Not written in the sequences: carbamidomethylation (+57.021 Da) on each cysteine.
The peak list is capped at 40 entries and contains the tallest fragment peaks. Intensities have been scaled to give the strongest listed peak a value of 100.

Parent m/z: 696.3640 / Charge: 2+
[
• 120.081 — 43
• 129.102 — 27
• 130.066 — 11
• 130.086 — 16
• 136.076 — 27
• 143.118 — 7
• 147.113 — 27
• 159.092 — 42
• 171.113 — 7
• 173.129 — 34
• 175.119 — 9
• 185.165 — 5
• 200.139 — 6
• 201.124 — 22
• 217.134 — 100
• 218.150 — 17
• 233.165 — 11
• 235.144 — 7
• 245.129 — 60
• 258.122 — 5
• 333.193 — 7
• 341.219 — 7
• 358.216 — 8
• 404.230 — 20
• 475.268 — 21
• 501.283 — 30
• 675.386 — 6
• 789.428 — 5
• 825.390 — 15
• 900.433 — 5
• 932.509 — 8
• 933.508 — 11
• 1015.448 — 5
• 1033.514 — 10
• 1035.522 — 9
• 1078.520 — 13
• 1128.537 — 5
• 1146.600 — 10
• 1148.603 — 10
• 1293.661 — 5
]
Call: SLIGDEYLPAWK
Reliability: 0.99
Mods: none
Elemental formula: C66H98N14O19
Calculated monoisotopic mass: 1390.7133 Da
Precursor mass error: +0.1 ppm
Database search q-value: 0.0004
Neutral mass: 1390.713 Da
Residues whose order the peaks leave open: S1-L2, G4-L8
Peaks accounted for: y1-H2O (129.102); y1-NH3 (130.086); immonium Y (136.076); y1 (147.113); immonium W (159.092); a2 (173.129); b2 (201.124); y2 (333.193); y3 (404.230); y4 (501.283); y9 (1078.520)

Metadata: The digestion used trypsin. Fragmentation: HCD; instrument: Q Exactive HF.